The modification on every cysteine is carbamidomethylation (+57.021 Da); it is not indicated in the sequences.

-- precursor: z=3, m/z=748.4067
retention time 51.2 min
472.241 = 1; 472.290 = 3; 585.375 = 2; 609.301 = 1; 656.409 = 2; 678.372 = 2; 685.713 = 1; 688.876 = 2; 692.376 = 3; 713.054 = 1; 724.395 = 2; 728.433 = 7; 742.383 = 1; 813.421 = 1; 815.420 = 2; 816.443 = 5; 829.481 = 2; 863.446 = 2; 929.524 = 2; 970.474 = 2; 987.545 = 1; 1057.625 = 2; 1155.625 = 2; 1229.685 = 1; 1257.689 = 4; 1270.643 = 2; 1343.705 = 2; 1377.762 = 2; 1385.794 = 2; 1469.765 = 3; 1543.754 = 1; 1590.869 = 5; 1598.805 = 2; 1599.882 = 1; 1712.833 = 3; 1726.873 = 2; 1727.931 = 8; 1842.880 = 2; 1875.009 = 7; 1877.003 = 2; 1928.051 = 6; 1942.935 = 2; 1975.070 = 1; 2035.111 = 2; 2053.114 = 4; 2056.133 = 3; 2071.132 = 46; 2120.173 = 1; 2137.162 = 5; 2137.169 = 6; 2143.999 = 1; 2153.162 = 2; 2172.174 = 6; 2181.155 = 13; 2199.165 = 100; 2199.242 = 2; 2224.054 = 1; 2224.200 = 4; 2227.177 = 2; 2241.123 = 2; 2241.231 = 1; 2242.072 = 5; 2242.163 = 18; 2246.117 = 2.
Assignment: ATPVFENVKPMLSTPLEITR (0.90)
Mods: none
Elemental formula: C101H167N25O30S
Backbone bonds with an ion: 9 of 19
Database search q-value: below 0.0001
Stretches of unproven order: E6-V8, P10-S13, P15-R20
Ion assignments:
728.433,y6
829.481,y7
987.545,y17++
1257.689,y11
1385.794,y12
1727.931,y15
1875.009,y16
2053.114,y18-H2O
2071.132,y18
2172.174,y19

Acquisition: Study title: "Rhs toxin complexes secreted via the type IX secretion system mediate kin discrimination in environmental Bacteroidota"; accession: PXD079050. Source species: Chryseobacterium nematophagum. Experimental condition: material: culture supernatant (secreted proteins); time: overnight culture; extract: TCA precipitation. Protein cleavage by trypsin. Measurements were performed with timsTOF HT as the instrument.